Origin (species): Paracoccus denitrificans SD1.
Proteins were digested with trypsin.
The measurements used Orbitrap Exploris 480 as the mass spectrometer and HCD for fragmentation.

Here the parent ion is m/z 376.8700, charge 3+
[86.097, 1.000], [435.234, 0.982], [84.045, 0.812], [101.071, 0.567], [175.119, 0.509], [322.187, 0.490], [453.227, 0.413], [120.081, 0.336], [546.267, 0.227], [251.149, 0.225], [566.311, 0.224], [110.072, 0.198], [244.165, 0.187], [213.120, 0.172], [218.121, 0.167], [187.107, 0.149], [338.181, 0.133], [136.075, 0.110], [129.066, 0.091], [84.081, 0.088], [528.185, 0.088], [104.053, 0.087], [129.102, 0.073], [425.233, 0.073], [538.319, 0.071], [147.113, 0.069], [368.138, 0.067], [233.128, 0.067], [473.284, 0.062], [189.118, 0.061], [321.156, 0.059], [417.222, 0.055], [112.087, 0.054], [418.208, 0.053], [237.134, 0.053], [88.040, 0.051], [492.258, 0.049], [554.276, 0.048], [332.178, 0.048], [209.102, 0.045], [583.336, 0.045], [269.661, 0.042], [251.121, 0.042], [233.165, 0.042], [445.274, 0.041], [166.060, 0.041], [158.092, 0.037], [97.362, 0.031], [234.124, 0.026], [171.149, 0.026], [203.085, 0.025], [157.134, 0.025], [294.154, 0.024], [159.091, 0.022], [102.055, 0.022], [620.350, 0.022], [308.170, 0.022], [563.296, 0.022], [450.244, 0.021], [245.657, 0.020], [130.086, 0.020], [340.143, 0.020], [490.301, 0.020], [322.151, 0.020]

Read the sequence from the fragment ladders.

A precursor at m/z 376.8700 with charge 3+ means a neutral mass of 1127.588 Da.

y series | from C-terminus | start H2O + H+ (19.018):
y1 175.119: +156.101 = R
y2 338.181: +163.062 = Y
y3 435.234: +97.053 = P
y4 563.296: +128.062 = Q
MH+ - last y ion: 565.30 = a gap of unknown composition

b series, N-terminal residue first, counted from a proton (1.007):
b2 251.149: +250.142 = perhaps H + L/I (order unknown)
b3 322.187: +71.038 = A
b4 453.227: +131.040 = M
b5 566.311: +113.084 = L/I

What the steps support is (250.142 Da)AMLQPYR; they leave the rest open. I and L are not distinguished.

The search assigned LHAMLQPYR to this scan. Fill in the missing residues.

250.142 = LH (calculated 250.143)
Whole peptide: calculated 1127.591 Da, measured 1127.588.

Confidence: 99%
Annotated peaks: {"y1": 175.119, "y2": 338.181, "y3": 435.234, "y3(2+)": 218.121, "y4": 563.296, "b2": 251.149, "b3": 322.187, "b4": 453.227, "b5": 566.311, "y1-NH3": 158.092, "y2-NH3": 321.156, "y3-H2O": 417.222, "y3-NH3": 418.208, "y4-NH3": 546.267, "a4": 425.233, "a5": 538.319, "int AM": 203.085, "int HA": 209.102, "int HAM": 340.143, "Q-NH3 immonium": 84.045, "L/I immonium": 86.097, "Q immonium": 101.071, "M immonium": 104.053, "H immonium": 110.072, "R-NH3 immonium": 112.087, "Y immonium": 136.075}